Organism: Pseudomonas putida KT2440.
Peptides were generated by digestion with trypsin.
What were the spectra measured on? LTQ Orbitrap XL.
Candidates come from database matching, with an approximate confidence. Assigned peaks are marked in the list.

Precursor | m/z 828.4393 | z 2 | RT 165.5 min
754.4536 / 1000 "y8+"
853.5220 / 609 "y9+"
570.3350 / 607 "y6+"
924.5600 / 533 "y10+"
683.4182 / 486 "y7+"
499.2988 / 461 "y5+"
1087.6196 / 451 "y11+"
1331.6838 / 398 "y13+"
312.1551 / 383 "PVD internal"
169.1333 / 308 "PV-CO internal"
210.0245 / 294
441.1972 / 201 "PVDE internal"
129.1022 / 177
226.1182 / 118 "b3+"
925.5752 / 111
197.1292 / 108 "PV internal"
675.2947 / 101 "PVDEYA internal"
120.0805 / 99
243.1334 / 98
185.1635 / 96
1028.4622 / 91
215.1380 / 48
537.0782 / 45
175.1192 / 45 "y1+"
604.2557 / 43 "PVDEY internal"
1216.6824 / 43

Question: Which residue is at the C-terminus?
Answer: The residue is arginine (R).

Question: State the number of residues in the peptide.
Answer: 17 residues in total.

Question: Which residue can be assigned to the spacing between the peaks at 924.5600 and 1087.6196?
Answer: With a residue mass of 163.0633, tyrosine (Y) matches the gap of 163.0596.

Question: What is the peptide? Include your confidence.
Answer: GAPVDEYAVAIAPLGGR - 99%

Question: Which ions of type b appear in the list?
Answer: b3.